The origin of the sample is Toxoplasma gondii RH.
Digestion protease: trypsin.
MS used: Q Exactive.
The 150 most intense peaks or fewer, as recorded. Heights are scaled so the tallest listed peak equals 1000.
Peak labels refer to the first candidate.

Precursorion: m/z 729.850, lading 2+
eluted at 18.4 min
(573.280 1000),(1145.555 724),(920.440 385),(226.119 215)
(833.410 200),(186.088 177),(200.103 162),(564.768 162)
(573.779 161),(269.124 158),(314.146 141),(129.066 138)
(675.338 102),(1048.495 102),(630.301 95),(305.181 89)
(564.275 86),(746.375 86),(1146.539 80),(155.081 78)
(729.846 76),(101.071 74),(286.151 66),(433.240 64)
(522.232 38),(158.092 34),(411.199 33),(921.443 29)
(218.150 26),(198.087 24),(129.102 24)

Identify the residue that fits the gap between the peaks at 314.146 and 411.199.
Measured gap 97.053 versus residue mass 97.053: a match to proline (P).

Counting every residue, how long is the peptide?
Residues: 15.

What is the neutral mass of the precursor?
1457.685 Da, from (m/z − 1.00728) × 2.

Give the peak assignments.
101.071 = a2, 129.066 = b2, 129.102 = y1-H2O, 158.092 = int. AN-CO, 186.088 = int. AN, 200.103 = b3, 218.150 = y2, 226.119 = int. PQ, 286.151 = a4, 305.181 = y3, 314.146 = b4, 411.199 = b5, 433.240 = y4, 522.232 = b6-NH3, 564.275 = y11-H2O 2+, 564.768 = y11-NH3 2+, 573.280 = y11 2+, 573.779 = y11 2+ isotope, 630.301 = y12 2+, 675.338 = y6, 729.846 = parent 2+, 746.375 = y7, 833.410 = y8, 920.440 = y9, 921.443 = y9 isotope, 1048.495 = y10, 1145.555 = y11

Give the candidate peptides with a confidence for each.
GAANPQSSANQQSAK
Estimated confidence: high, 99%
Other contenders: none in contention

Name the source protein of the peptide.
NLI interacting factor family phosphatase (TGVEG_202550, V4YXZ7), residues 1345 to 1359 (other genes whose proteins hold it: 1).

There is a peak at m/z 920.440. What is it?
m/z 920.440 = y9; the last 9 residues (SSANQQSAK), charge 1+.